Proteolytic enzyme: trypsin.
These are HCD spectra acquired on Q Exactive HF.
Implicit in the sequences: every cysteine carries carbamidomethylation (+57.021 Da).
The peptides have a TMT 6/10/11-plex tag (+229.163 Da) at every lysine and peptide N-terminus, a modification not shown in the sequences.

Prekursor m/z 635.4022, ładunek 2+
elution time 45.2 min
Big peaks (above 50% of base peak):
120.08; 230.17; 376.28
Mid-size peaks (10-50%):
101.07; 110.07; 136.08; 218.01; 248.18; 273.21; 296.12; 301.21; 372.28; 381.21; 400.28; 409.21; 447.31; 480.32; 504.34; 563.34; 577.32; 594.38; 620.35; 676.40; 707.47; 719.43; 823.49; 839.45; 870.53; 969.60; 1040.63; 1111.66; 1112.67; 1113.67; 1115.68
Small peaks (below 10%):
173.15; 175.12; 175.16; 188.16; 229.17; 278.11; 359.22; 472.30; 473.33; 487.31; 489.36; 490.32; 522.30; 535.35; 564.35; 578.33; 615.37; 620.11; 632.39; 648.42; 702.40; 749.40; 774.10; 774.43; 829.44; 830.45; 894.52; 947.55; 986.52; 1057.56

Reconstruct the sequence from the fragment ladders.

Neutral mass 1268.790 Da (precursor m/z 635.4022, 2+).

The y series is read from the C-terminus and starts from water plus a proton (19.018):
y1 376.28: +357.26 = K(+229.16)
y2 447.31: +71.03 = A
y3 594.38: +147.07 = F
y4 707.47: +113.09 = L/I
y5 870.53: +163.06 = Y
y6 969.60: +99.07 = V
Gap from the last y ion to MH+: 300.20 = A with the terminal +229.16

Reading from the N-terminal end, the b series starts at a proton (1.007):
b1 301.21: +300.20 = A with the terminal +229.16
b2 400.28: +99.07 = V
b3 563.34: +163.06 = Y
b5 823.49: +260.15 = a gap consistent with F + L/I
b6 894.52: +71.03 = A
Difference between MH+ less water and the last b ion: 357.27 = K(+229.16)

Match = AVYIFAK, mass (calc.) = 1268.790 Da. The masses do not tell L from I, so that choice is not read from the ladders.

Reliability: confident
Peak annotations:
  120.08 imm(F)
  136.08 imm(Y)
  230.17 intact tag
  273.21 a1+
  301.21 b1+
  372.28 a2+
  376.28 y1+
  400.28 b2+
  447.31 y2+
  535.35 a3+
  563.34 b3+
  594.38 y3+
  707.47 y4+
  823.49 b5+
  870.53 y5+
  894.52 b6+
  969.60 y6+
Probably mixed in: FAEVYFAQSQQK, charge 3, m/z 635.35; its peaks: y2+ 504.34, b3+ 577.32, y3+ 632.39, y4+ 719.43, b5+ 839.45, b6+ 986.52, b7+ 1057.56